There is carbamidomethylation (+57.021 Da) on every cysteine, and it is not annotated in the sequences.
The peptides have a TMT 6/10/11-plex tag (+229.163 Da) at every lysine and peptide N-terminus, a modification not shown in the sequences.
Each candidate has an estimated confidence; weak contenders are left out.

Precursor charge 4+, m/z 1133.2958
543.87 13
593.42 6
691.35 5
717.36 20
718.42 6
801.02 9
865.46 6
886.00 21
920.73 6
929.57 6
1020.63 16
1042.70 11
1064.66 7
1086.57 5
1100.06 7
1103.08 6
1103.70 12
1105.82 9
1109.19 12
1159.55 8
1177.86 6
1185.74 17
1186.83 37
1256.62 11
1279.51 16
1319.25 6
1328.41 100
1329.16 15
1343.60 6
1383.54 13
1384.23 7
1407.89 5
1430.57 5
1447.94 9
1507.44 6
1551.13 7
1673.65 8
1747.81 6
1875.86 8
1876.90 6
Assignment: SSPSEPSNAVASSSTEQPSVS(ph)PSSSVFSQHAIGSSTEVQK [45%]; alternatively SSPSEPSNAVASSSTEQPS(ph)VSPSSSVFSQHAIGSSTEVQK [10%]; alternatively SSPSEPSNAVASSSTEQPSVSPSSSVFS(ph)QHAIGSSTEVQK [10%]
The site of the modification is ambiguous.
Peak labels (best match): 920.73 y6 | 1064.66 y8 | 801.02 y13++ | 1103.08 y19++ | 1186.83 y20++ | 1328.41 y23++ | 886.00 y23+++ | 1507.44 y26++ | 1551.13 y27++ | 717.36 b5 | 1086.57 b9 | 543.87 b9++ | 1185.74 b10 | 593.42 b10++ | 1256.62 b11 | 1430.57 b13 | 1875.86 b17 | 1159.55 y9-H2O | 1319.25 y23-H2O++ | 1407.89 y25-H3PO4++ | 1447.94 y25-H2O++ | 1279.51 y22++ or y23-H3PO4++ | 1109.19 parent-H3PO4++++ | 718.42 b5 isotope | 1876.90 b17 isotope

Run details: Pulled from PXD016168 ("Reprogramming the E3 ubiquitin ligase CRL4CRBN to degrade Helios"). In terms of species, the sample is from Homo sapiens. Experimental condition: run type: fraction series; strain: Jurkat; material: cells; health: T-cell acute lymphoblastic leukemia cell line; time: 4 hours; tmt channels: vehicle (DMSO) x3, ALV1 1 µM, ALV2 1 µM; fraction: 13. Digestion enzyme: trypsin. Mass spectrometer Orbitrap Fusion Lumos, fragmentation CID. Fragments were measured at unit resolution, so match them within 0.5 m/z.